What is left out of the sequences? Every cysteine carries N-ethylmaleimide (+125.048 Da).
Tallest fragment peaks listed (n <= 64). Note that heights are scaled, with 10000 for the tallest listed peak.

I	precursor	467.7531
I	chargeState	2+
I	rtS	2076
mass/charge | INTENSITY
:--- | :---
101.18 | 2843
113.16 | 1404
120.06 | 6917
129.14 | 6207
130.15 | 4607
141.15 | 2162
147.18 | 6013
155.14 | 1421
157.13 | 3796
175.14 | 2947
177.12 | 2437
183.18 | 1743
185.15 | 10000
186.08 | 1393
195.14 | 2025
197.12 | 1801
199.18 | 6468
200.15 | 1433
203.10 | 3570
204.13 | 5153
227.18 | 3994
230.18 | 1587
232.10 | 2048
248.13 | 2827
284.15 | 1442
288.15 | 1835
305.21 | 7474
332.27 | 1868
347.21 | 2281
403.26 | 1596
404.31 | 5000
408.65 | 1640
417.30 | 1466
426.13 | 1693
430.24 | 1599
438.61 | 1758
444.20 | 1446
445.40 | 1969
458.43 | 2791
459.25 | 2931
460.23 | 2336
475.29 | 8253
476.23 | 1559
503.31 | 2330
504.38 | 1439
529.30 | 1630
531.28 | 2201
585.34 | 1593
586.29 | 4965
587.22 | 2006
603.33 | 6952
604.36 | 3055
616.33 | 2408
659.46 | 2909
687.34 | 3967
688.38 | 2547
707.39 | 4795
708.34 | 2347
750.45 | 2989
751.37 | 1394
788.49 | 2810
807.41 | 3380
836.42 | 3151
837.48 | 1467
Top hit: (+26.02)-TGFQAVTGK
Estimated confidence: 85%
Not ruled out: none of these (confidence 15%)
Modified residues: an acetaldehyde adduct on the N-terminus
Monoisotopic mass: 933.4920 Da
Intensity explained: 46%
Bonds covered: 8 of 8
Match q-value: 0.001
Observed mass: 933.492 Da
Order taken from the database: none
Peaks accounted for: 185.15 b2 | 475.29 y5 | 305.21 y3 | 603.33 y6 | 120.06 Imm-F | 129.14 y1-H2O | 147.18 y1 | 204.13 y2 | 404.31 y4 | 157.13 a2 | 807.41 y8 | 604.36 y6 isotope | 750.45 y7 | 788.49 b8 | 503.31 a5 | 531.28 b5 | 332.27 b3 | 288.15 y3-NH3 | 585.34 y6-H2O | 476.23 y5 isotope | 751.37 y7 isotope

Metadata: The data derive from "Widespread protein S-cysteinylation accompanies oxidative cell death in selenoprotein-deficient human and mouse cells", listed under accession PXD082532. Species listed for the study: Homo sapiens and Mus musculus. Sample details: extract: in-gel tryptic digest. Cleaved with trypsin. For these measurements the instrument was Orbitrap Fusion Lumos and fragmentation was done by HCD. The fragment scans are low resolution (about ±0.5 m/z).